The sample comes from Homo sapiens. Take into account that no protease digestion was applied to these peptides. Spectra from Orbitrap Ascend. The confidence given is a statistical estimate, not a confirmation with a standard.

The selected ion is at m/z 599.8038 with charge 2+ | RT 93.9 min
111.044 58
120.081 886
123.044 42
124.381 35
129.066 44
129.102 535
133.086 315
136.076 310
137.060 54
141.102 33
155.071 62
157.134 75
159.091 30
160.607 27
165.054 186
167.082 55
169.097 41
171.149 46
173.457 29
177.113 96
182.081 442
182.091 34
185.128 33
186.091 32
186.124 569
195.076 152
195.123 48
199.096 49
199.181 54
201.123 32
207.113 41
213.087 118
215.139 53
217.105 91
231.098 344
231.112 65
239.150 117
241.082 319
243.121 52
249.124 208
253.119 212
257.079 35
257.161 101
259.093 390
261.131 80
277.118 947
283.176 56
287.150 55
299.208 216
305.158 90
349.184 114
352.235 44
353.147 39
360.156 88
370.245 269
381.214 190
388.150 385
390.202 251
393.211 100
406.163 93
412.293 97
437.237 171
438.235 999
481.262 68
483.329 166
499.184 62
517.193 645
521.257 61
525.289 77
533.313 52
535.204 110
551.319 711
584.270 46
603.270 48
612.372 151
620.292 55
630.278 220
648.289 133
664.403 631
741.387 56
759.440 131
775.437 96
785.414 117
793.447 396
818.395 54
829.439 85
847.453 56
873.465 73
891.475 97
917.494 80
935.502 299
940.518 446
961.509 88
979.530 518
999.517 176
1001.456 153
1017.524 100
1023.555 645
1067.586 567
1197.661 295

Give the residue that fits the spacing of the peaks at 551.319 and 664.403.
Gap 113.084: leucine or isoleucine (L/I), residue mass 113.084.

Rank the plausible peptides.
* EEFELLGKAY (very high)

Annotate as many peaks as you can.
120.081 → F immonium
136.076 → Y immonium
182.081 → y1
186.124 → int. GK
231.098 → a2
241.082 → b2-18
249.124 → int. EF-28
253.119 → y2
257.161 → int. GKA
259.093 → b2
277.118 → int. EF
299.208 → int. LGK
370.245 → int. LGKA
381.214 → y3
388.150 → b3-18
390.202 → int. FEL
406.163 → b3
412.293 → int. LLGK
438.235 → y4
517.193 → b4-18
535.204 → b4
551.319 → y5
620.292 → a5
630.278 → b5-18
648.289 → b5
664.403 → y6
775.437 → y7-18
793.447 → y7
818.395 → b7
940.518 → y8
999.517 → b9-18
1017.524 → b9